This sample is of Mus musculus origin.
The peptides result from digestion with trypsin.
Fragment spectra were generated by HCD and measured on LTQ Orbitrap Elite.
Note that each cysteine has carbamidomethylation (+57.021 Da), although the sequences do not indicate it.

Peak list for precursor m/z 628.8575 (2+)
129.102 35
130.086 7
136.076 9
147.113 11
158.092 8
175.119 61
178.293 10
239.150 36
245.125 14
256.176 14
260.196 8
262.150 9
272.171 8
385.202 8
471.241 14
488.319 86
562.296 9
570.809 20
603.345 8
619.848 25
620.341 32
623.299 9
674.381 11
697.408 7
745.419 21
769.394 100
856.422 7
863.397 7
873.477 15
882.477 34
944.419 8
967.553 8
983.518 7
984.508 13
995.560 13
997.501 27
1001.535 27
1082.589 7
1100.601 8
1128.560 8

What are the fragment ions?
158.092 y1-NH3 | 175.119 y1 | 239.150 b2-NH3 | 245.125 y2-NH3 | 256.176 b2 | 262.150 y2 | 385.202 b7²⁺ | 488.319 y4 | 570.809 y10-NH3²⁺ | 603.345 y5 | 619.848 precursor-H2O²⁺ | 620.341 precursor-NH3²⁺ | 674.381 y6 | 745.419 y7 | 769.394 b7 | 873.477 y8 | 882.477 b8 | 983.518 y9-H2O | 984.508 y9-NH3 | 995.560 b9 | 1001.535 y9 | 1082.589 b10

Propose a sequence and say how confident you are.
VRQQAADLISR (99%)

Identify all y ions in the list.
y1, y2, y4, y5, y6, y7, y8 and y9.

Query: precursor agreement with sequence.
Calculated m/z: 628.8571; error: +0.6 ppm.

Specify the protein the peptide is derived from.
Splicing factor 3B subunit 1 (Sf3b1, Q99NB9), residues 947 to 957.

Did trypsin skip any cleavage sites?
Missed sites: 1, after R2.